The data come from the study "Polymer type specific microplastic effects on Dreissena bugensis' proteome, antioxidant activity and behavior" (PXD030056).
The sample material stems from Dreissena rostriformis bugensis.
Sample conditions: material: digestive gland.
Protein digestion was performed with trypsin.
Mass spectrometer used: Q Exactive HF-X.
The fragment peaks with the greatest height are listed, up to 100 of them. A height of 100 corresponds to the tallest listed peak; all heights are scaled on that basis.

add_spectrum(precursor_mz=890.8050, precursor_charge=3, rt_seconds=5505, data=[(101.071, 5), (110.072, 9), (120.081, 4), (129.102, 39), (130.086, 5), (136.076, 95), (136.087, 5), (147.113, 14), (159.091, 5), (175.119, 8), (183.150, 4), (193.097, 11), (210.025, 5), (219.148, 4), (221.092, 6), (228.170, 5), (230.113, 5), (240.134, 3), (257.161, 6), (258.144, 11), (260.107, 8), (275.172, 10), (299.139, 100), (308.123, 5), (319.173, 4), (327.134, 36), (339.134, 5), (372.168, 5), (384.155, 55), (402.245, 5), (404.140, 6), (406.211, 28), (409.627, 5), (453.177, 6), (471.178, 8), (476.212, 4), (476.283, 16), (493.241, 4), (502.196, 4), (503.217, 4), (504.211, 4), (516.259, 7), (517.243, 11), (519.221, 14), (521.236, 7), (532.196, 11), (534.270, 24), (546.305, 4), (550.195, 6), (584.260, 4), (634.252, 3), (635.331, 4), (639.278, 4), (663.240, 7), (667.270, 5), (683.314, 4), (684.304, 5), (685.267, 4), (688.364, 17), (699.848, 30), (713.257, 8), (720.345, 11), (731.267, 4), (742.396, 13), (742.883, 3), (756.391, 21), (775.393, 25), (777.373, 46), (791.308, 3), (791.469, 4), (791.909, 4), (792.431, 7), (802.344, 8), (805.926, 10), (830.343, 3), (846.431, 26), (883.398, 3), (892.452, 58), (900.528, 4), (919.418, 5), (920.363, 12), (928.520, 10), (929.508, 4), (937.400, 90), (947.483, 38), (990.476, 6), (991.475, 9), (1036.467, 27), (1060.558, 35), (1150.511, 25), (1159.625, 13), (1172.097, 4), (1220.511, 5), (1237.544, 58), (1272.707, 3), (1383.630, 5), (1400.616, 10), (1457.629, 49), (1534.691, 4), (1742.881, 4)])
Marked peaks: -
Leading candidate: no confident match